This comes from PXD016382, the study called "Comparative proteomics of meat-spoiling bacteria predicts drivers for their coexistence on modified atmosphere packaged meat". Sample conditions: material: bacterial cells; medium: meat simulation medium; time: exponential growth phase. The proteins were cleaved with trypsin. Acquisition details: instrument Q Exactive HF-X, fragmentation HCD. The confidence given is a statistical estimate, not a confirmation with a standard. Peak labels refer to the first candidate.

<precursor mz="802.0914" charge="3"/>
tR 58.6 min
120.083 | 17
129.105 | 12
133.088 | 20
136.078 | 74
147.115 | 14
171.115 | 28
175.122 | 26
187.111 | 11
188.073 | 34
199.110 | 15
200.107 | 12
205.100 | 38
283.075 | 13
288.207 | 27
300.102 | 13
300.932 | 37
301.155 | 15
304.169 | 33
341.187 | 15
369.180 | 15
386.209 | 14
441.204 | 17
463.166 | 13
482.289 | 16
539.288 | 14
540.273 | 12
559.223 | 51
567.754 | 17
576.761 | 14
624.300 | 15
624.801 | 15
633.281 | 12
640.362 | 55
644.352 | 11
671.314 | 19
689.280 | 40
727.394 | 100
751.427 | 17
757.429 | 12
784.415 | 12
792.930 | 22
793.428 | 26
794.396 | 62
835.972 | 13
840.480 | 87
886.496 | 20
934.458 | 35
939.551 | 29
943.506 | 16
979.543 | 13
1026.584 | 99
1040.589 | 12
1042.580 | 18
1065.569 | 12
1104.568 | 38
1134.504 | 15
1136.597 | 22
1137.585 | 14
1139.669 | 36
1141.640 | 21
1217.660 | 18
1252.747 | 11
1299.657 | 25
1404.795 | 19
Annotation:
Imm-Y 136.078
y1 175.122
b3 200.107
y2 288.207
b4 301.155
y4 482.289
b7 633.281
y6 640.362
y7 727.394
y16++ 835.972
y8 840.480
y17++ 886.496
y9 939.551
y10 1026.584
b12-H2O 1134.504
y11 1139.669
y12 1252.747
What it could be:
1. GAATM(+15.99)NATGPYTLISVISGTGHIR, 0.99
Molecular formula: C103H170N30O34S
Calculated monoisotopic mass: 2403.2216 Da
Precursor error: +12.8 ppm
Explained intensity: 40%
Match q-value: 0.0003
From protein: Mannose-6-phosphate isomerase (manA, A0A1D2LZA3)
Protein's organism: Brochothrix thermosphacta
Order taken from the database: G1-A3, M5-A7, G9-T12, G19-T20, G21-H22